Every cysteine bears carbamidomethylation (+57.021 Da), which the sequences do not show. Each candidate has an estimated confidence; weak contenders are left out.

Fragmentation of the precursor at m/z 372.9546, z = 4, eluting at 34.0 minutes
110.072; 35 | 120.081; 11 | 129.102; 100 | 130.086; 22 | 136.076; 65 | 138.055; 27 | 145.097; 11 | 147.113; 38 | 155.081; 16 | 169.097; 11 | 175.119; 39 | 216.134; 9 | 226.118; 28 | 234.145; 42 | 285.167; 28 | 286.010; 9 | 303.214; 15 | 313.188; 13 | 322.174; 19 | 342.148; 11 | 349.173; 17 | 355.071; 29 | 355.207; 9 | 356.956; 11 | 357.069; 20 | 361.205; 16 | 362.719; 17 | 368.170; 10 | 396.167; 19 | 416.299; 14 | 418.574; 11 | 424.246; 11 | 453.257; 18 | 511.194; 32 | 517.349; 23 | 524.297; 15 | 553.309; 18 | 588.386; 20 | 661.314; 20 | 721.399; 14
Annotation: 155.081: b2-CH4SO; 175.119: y1; 303.214: y2; 356.956: prec-CH4SO(4+); 416.299: y3; 424.246: y11(3+); 517.349: y4; 588.386: y5
Proposed peptide: AM[Oxidation]QRPETAATLKR
Estimated probability: 0.90
Modified residues: oxidation on M2
Calculated monoisotopic mass: 1487.7878 Da
Error: +1.0 ppm
Intensity explained: 17%
Backbone bonds with an ion: 6 of 12
Protein: Small ribosomal subunit protein bS6m (MRPS6, P82932)
Protein positions: 12-24
Neutral mass: 1487.789 Da

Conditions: The sample under study is from Homo sapiens. Experimental condition: material: cells; extract: anti-Flag immunoprecipitation. Protease for the digest: trypsin. Instrument: Q Exactive HF (fragmentation by HCD).